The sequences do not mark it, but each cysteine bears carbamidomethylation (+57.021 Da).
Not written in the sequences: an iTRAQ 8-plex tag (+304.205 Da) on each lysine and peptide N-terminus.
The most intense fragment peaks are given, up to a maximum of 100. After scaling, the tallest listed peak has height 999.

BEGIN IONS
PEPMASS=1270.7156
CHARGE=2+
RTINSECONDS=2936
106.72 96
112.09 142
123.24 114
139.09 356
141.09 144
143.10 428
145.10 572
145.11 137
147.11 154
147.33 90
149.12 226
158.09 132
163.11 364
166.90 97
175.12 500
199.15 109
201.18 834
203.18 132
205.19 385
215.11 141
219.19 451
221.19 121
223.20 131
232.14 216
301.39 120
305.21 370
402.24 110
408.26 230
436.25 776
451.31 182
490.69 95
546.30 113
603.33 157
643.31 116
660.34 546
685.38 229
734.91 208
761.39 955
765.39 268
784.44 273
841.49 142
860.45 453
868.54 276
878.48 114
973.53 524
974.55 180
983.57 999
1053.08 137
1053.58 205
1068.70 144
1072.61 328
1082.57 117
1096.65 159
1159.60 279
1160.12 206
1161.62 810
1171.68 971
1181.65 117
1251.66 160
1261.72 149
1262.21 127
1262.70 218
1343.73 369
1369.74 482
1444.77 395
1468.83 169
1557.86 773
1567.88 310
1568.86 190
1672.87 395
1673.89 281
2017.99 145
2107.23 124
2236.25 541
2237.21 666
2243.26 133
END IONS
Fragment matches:
b(3): 983.57
y(13): 1171.68
y(9): 761.39
b(1): 436.25
y(17): 1557.86
y(8): 660.34
y(11): 973.53
y(1): 175.12
b(7): 1369.74
y(10): 860.45
y(16): 1444.77
y(18): 1672.87
y(15): 1343.73
y(12): 1072.61
b(9): 1567.88
b(2): 868.54
a(1): 408.26
parent-NH3++ iso1: 1262.70
y(2): 232.14
y(19)++ iso1: 1053.58
b(8): 1468.83
b(4): 1096.65
y(7): 603.33
parent-H2O++: 1261.72
R-NH3 immonium: 112.09
y(2)-NH3: 215.11
y(19)++: 1053.08
y(1)-NH3: 158.09
parent-NH3++: 1262.21
y(8)-NH3: 643.31
y(6): 546.30
y(4): 402.24
Putative IDs: {"MKDITGDVVLVTGGGSGIGR": "secure, 99%"}
PTMs: only the fixed ones
Chemical formula: C95[13C]14H190N30[15N]2O34S
Precursor error: -3.4 ppm
Explained intensity: 51%
Bonds covered: 16 of 19
From protein: Putative epidermal retinol dehydrogenase 2-like isoform X1 (C7M84_014524, A0A423ST77)
Residues: 157-176
Precursor neutral mass: 2539.417 Da
Stretches of unproven order: G6-D7, G15-S16, G17-I18

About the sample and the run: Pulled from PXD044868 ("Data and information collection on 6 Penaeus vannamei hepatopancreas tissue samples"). Source organism: Penaeus vannamei. Experimental condition: material: hepatopancreas; treatment: white spot syndrome virus infection; time: 12 h post infection. The sample was digested using trypsin. Data were collected on Q Exactive HF.